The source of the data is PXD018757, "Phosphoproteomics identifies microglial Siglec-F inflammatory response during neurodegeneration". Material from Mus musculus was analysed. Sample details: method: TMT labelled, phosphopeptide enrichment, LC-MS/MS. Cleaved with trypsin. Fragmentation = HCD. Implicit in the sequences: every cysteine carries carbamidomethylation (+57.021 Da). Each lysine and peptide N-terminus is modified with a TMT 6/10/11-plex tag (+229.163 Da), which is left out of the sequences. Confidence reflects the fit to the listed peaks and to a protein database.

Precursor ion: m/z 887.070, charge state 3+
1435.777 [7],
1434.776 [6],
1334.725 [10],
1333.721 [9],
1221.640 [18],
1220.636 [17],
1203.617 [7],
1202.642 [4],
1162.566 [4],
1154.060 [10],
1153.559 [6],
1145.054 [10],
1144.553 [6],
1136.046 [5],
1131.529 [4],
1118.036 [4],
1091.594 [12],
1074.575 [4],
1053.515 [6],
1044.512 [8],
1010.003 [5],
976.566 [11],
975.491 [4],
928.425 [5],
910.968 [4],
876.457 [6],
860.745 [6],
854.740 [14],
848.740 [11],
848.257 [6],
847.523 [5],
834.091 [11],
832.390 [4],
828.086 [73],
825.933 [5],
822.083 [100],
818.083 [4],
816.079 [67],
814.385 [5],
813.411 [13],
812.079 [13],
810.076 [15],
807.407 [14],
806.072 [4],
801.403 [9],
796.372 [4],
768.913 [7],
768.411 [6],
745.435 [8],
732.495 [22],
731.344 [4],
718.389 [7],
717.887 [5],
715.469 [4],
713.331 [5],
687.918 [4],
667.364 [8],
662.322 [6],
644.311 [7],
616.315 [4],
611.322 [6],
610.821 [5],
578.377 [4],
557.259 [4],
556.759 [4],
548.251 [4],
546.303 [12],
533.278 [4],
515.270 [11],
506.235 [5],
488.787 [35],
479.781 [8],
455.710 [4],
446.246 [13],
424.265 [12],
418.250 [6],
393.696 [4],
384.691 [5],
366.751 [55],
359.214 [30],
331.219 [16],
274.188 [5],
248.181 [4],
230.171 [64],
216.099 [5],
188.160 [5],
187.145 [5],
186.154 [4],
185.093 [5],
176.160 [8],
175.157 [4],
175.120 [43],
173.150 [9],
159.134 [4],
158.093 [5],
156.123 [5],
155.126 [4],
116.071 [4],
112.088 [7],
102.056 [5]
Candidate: ESSES(ph)T(ph)NTTIEDEDTKVR
Probability correct: 0.45
Competing matches: ESSES(ph)TNT(ph)TIEDEDTKVR, probability 0.40; ESSEST(ph)NT(ph)TIEDEDTKVR, probability 0.10
Species: Mus musculus
Ions assigned (best match):
E immonium	102.056
R-17 immonium	112.088
y1-17	158.093
y1	175.120
intact tag	230.171
y2	274.188
a1	331.219
b1	359.214
y4^2	366.751
a2	418.250
y5^2	424.265
b2	446.246
y6-18^2	479.781
y6^2	488.787
b3-18	515.270
b3	533.278
y7^2	546.303
y8^2	610.821
y8^2+i	611.322
b4-18	644.311
b4	662.322
y9^2	667.364
y4-17	715.469
y10^2	717.887
y10^2+i	718.389
b5-98	731.344
y4	732.495
y11^2	768.411
y11^2+i	768.913
y5	847.523
y6	976.566
y7-17	1074.575
y7	1091.594
y8-17	1203.617
y8	1220.636
y8+i	1221.640
y9	1333.721
y9+i	1334.725
y10	1434.776
y10+i	1435.777